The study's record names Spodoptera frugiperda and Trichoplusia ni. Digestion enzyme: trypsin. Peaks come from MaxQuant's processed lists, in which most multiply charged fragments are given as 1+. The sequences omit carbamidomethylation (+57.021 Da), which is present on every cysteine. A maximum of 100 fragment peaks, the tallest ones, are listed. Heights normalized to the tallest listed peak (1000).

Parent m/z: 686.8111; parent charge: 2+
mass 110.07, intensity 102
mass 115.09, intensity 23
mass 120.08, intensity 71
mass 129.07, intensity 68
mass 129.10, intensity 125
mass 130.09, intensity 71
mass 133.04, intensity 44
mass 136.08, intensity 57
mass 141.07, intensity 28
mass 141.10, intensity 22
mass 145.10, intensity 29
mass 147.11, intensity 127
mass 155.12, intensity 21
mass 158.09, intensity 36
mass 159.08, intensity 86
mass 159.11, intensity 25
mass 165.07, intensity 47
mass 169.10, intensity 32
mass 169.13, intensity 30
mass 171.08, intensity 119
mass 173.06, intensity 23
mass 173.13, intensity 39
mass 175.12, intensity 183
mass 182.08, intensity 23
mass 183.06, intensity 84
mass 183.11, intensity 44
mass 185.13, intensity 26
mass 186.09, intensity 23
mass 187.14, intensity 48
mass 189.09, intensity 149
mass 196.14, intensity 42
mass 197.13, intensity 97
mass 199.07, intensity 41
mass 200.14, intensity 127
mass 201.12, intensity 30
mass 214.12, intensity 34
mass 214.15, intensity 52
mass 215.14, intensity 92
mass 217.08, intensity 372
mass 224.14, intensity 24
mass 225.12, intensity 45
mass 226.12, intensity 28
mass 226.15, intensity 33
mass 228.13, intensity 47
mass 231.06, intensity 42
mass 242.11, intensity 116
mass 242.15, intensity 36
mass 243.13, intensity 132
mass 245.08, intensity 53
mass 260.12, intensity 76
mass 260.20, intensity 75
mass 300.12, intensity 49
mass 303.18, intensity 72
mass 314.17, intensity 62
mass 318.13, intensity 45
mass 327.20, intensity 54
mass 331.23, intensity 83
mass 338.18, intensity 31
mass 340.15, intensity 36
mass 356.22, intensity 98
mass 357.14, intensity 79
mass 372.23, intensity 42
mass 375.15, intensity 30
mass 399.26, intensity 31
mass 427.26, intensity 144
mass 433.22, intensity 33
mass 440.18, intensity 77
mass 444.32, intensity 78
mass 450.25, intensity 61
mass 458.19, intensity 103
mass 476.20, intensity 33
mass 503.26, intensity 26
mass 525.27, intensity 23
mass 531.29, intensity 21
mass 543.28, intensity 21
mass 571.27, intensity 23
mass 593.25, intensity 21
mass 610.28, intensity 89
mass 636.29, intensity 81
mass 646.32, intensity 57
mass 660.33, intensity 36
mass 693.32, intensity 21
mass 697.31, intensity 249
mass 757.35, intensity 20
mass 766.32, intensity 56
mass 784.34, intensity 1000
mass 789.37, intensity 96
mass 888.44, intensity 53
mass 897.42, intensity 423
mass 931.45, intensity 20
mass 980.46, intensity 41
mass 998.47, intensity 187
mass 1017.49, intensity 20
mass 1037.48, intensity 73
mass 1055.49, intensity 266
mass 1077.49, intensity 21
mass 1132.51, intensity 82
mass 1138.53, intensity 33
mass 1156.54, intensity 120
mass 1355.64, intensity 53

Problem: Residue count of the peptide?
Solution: The peptide is 13 residues long.

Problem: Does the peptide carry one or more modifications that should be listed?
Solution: Nope.

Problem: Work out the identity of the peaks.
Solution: 175.12: y1; 303.18: y3; 450.25: y4; 610.28: y5; 697.31: y6; 784.34: y7; 897.42: y8; 998.47: y9; 1055.49: y10; 1156.54: y11; 636.29: y12++; 217.08: b2; 318.13: b3; 375.15: b4; 476.20: b5; 158.09: y1-NH3; 433.22: y4-NH3; 593.25: y5-NH3; 340.15: y6-H2O++; 766.32: y7-H2O; 980.46: y9-H2O; 1037.48: y10-H2O; 1138.53: y11-H2O; 199.07: b2-H2O; 300.12: b3-H2O; 357.14: b4-H2O; 458.19: b5-H2O; 571.27: b6-H2O; 189.09: a2; 129.07: GA internal; 141.07: TG-H2O internal; 159.08: TG internal; 173.13: IS-CO internal; 183.11: IS-H2O internal; 187.14: TI-CO internal; 197.13: TI-H2O internal; 201.12: IS internal; 215.14: TI internal; 242.11: TGT-H2O internal; 260.12: TGT internal; 120.08: Imm-F; 133.04: Imm-C(cam)

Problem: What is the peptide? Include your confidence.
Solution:
1. TDTGTISSCFGAR	99%

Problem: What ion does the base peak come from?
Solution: At m/z 784.34 the ion is y7, which denotes the last 7 residues (SSCFGAR), charge 1+.

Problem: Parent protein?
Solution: Protein purity of essence isoform X1 (LOC118262946, A0A9R0DUV4, Spodoptera frugiperda), residues 669 to 681; the same sequence is also encoded elsewhere (other genes: 1).

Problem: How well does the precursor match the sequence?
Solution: A theoretical m/z of 686.8117 puts the error at -0.9 ppm.